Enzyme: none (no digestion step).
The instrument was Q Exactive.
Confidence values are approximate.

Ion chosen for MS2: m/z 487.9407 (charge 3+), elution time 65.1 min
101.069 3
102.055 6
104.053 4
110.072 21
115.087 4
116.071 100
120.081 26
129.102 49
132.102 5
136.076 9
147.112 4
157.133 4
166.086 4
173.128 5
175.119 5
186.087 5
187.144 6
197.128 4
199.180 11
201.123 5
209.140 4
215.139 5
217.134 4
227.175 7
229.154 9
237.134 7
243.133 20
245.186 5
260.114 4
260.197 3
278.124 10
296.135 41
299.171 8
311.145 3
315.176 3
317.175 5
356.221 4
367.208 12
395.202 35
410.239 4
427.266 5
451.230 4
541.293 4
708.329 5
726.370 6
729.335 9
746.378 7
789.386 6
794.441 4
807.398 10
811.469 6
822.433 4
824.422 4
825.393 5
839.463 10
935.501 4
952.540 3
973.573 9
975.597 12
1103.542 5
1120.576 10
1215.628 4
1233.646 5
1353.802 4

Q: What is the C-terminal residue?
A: P = proline.

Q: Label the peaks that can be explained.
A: 102.055 E immonium; 110.072 H immonium; 116.071 y1+; 186.087 int(NA); 197.128 int(VP); 199.180 int(LI-CO); 209.140 int(HV-CO); 227.175 int(LI); 229.154 y2+; 237.134 int(HV); 278.124 b3-H2O+; 296.135 b3+; 299.171 int(NAL); 367.208 a4+; 395.202 b4+; 427.266 int(KNAL); 541.293 int(PESVK); 708.329 b7+; 789.386 b8-H2O+; 807.398 b8+; 935.501 b9+; 952.540 y9-H2O+; 1103.542 b11-NH3+; 1120.576 b11+; 1233.646 b12+

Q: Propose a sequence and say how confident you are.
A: ASHVPESVKNALIP (99%)

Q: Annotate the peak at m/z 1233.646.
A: That peak, m/z 1233.646, is b12+: the first 12 residues (ASHVPESVKNAL), charge 1+.

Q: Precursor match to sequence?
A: +1.1 ppm, based on a calculated m/z of 487.9402.